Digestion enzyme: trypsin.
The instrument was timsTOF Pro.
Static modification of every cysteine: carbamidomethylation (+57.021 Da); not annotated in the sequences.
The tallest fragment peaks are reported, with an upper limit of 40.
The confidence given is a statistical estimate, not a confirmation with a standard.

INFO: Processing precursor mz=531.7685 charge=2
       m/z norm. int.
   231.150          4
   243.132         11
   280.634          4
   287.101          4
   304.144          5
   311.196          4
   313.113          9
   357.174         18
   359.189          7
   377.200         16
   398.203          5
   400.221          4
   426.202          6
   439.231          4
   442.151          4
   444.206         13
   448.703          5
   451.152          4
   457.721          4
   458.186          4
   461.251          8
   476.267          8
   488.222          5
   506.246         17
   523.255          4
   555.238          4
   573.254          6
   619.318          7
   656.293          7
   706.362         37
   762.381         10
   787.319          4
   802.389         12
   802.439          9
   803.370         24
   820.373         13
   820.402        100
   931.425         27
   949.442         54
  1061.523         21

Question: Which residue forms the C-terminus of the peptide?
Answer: Lysine (K).

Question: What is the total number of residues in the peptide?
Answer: It has 9 residues.

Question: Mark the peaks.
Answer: 243.132 = b2 | 357.174 = b3 | 359.189 = y3-H2O | 377.200 = y3 | 426.202 = b4-H2O | 444.206 = b4 | 488.222 = y4-H2O | 506.246 = y4 | 523.255 = precursor-NH3^2+ | 619.318 = y5 | 706.362 = y6 | 802.389 = y7-H2O | 803.370 = y7-NH3 | 820.402 = y7 | 931.425 = y8-H2O | 949.442 = y8

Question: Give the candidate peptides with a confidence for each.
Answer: LENSLEETK
Confidence: confident

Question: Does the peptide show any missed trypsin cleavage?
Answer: None were missed.